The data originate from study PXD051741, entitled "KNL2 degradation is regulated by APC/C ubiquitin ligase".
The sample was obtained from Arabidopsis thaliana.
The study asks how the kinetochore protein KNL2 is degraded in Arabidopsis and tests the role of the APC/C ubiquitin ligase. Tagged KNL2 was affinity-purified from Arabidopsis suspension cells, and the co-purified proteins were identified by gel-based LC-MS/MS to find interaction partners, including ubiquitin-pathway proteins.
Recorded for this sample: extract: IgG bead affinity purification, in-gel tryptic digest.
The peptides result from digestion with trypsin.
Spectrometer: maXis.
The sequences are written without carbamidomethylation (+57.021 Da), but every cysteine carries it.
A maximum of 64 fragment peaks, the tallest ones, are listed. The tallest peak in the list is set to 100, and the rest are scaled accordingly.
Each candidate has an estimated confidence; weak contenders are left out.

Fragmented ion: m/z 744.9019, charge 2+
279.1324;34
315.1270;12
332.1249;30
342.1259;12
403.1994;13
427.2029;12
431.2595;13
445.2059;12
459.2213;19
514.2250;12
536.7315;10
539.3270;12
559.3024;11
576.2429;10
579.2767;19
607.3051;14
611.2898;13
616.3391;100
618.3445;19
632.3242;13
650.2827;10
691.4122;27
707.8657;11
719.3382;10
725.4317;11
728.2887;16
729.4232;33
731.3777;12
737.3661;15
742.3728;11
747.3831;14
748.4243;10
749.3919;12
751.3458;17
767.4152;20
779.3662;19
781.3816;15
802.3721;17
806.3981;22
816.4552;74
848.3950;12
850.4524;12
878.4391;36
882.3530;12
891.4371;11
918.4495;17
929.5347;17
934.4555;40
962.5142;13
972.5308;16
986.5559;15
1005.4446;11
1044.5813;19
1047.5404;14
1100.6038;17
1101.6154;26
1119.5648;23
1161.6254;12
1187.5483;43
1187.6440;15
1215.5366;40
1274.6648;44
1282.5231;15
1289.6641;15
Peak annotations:
616.3391,y6+
729.4232,y7+ +I
816.4552,y8+ +S
929.5347,y9+ +L
986.5559,y10+ +G
1100.6038,y12+ +GG
1187.6440,y13+ +S
1274.6648,y14+ +S
742.3728,b9-H2O+
Interpretation: TLSSGGGLSIPSLGSR (confidence 0.99)
Modified residues: none | Monoisotopic mass: 1487.7944 Da | Mass error: -3.4 ppm | Explained intensity: 26%